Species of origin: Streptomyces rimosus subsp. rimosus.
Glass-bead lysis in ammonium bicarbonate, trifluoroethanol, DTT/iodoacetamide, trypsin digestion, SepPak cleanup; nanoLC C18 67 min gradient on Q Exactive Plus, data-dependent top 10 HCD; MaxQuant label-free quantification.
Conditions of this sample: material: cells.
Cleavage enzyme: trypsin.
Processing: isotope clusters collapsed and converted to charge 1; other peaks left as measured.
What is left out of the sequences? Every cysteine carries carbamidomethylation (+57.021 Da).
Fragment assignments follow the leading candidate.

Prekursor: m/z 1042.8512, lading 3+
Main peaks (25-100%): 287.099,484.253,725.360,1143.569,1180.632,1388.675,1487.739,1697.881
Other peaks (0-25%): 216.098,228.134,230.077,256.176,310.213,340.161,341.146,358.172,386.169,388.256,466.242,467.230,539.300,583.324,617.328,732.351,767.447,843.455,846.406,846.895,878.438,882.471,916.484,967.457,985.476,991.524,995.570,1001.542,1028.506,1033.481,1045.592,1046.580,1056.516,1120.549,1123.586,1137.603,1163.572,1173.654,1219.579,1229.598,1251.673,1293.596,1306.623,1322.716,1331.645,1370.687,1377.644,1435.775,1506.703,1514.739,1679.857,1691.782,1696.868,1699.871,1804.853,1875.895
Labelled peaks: y4 at 484.253, y5 +V at 583.324, y7 +AI at 767.447, y8 +D at 882.471, y9 +I at 995.570, y11 +GQ at 1180.632, y12 +A at 1251.673, y13 +A at 1322.716, y14 +L at 1435.775, b2 +VR at 256.176, b5 +PAD at 539.300, b7 +AD at 725.360, b9 +PY at 985.476, b10 +A at 1056.516, b11 +Y at 1219.579, b12 +S at 1306.623, b13 +A at 1377.644, b14 +E at 1506.703, b16 +GQ at 1691.782, b17 +L at 1804.853, b18 +A at 1875.895, b27²⁺ at 1370.687, y4-H2O at 466.242, y4-NH3 at 467.230, y12-H2O²⁺ at 617.328, b9-H2O at 967.457, IVP internal at 310.213, AEGQ internal at 386.169
Candidate: VRPADADPYAYSAEGQLAAGQIDAIVPPDR (confidence 99%)
Chemical formula: C137H212N38O46
Theoretical neutral mass: 3125.5418 Da
Mass error: -3.2 ppm
Intensity explained: 49%
Backbone bonds with an ion: 19 of 29
Taxon: Streptomyces rimosus